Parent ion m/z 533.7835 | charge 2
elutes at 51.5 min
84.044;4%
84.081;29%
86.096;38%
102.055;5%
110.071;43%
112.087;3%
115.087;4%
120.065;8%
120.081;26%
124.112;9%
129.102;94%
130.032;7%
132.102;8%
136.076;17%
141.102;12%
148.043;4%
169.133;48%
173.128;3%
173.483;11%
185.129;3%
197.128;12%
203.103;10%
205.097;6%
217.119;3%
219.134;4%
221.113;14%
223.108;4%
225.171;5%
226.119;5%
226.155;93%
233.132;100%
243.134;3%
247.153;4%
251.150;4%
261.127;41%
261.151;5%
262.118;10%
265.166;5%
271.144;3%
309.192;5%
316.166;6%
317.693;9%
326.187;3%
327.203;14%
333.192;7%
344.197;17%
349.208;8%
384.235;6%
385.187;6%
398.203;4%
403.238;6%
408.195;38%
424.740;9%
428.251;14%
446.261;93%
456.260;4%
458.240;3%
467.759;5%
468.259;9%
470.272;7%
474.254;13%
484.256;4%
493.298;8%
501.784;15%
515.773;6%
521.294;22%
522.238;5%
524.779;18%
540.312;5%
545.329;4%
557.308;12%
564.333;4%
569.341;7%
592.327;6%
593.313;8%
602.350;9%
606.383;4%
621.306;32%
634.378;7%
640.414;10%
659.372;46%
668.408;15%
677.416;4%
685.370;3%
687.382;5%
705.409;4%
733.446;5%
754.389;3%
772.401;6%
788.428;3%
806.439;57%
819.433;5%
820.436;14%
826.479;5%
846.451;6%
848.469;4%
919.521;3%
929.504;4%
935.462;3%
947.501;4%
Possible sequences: {"M[+15.9949]LFGGVPKTT": "very high, 99%"}
Mods: oxidation on M1
Monoisotopic mass: 1065.5529 Da
Mass error: -0.4 ppm
Intensity explained: 59%
Bonds covered: 9 of 9
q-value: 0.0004
Protein: DNA replication licensing factor MCM6 (MCM6, Q14566)
Location: 371-380
Taxon: Homo sapiens
Measured neutral mass: 1065.552 Da
Ions assigned: {"84.081": "immonium K-NH3", "86.096": "immonium L/I", "102.055": "y1-H2O+", "120.065": "y1+", "120.081": "immonium F", "197.128": "b2-CH4SO+", "203.103": "y2-H2O+", "205.097": "internal-FG", "221.113": "y2+", "226.155": "internal-PK", "233.132": "a2+", "261.127": "b2+", "262.118": "internal-FGG", "309.192": "internal-PKT-H2O", "327.203": "internal-PKT", "344.197": "b3-CH4SO+", "349.208": "y3+", "408.195": "b3+", "428.251": "y4-H2O+", "446.261": "y4+", "458.240": "b5-CH4SO+", "474.254": "b9++", "501.784": "parent-CH4SO++", "522.238": "b5+", "524.779": "parent-H2O++", "545.329": "y5+", "557.308": "b6-CH4SO+", "593.313": "a6+", "602.350": "y6+", "621.306": "b6+", "659.372": "y7+", "788.428": "y8-H2O+", "806.439": "y8+", "846.451": "b8+", "919.521": "y9+", "947.501": "b9+"}

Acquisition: Source species: Homo sapiens. The sample: run type: fraction series; strain: SK-N-MC expressing HLA-A*02:01; material: cells; health: Ewing sarcoma; treatment: interferon gamma; dose: 100 IU/mL; time: 24 h; extract: HLA class I peptides (bb7.2 immunoprecipitation); fraction: 10. The peptides under study were measured in the absence of a protease digestion step. Fragmentation was carried out by HCD, with Orbitrap Fusion as the instrument.